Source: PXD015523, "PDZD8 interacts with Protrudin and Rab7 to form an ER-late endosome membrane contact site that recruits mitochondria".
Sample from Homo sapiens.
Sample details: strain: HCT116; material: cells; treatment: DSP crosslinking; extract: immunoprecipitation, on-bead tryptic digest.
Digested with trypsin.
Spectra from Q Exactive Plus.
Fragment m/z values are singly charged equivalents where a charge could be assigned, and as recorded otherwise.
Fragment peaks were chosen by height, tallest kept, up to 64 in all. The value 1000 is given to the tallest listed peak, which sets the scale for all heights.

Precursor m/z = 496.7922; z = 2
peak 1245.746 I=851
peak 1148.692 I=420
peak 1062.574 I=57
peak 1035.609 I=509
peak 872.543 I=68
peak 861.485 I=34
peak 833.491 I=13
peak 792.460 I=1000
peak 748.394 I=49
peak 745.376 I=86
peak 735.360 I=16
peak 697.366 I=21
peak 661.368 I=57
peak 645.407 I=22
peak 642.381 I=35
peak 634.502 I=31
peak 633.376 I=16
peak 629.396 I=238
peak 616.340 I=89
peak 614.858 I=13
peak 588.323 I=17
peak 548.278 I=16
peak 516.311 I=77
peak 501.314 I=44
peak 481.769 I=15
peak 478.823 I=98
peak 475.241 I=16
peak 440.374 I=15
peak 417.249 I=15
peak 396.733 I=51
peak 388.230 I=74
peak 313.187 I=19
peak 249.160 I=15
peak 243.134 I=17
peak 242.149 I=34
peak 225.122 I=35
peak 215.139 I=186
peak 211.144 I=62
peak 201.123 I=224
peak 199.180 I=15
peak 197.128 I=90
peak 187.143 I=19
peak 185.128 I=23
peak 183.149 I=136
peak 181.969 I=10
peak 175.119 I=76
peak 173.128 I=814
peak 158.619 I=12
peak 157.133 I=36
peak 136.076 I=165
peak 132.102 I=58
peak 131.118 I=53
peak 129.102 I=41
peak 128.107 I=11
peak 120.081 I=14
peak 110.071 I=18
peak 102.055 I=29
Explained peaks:
ion	m/z
y1	132.102
y4	516.311
y5	629.396
y6	792.460
y6^2	396.733
b2	201.123
b5	633.376
b6	748.394
b7	861.485
b5-NH3	616.340
a2	173.128
a7	833.491
int. YIRD	548.278
immonium Y	136.076
Call: SLYIRDLL
ID confidence: confident
Modifications: none | Bond coverage: 6 of 7 | Source protein: Chromosome transmission fidelity protein 18 homolog (CHTF18, Q8WVB6) | Taxon: Homo sapiens | Precursor neutral mass: 991.570 Da